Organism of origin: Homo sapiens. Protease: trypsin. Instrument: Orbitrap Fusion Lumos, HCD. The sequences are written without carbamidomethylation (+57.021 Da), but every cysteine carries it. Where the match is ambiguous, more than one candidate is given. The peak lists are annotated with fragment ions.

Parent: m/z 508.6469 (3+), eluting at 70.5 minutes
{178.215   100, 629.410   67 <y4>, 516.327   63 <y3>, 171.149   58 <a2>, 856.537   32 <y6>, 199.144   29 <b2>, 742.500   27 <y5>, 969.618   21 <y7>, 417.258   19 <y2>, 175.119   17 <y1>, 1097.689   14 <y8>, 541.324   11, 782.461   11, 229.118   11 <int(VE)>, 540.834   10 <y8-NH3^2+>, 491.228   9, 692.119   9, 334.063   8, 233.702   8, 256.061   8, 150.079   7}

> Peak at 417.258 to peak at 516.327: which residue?
The two peaks differ by 99.069; this matches valine (V), residue mass 99.068.

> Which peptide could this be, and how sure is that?
VVVEQLNLLVK[GG]R
Chance of being right: 99%
Could also be: none

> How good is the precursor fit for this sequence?
m/z calculated: 508.6471. Resulting error: -0.4 ppm.

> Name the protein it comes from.
Mannose-6-phosphate isomerase (MPI, P34949), residues 208 to 219.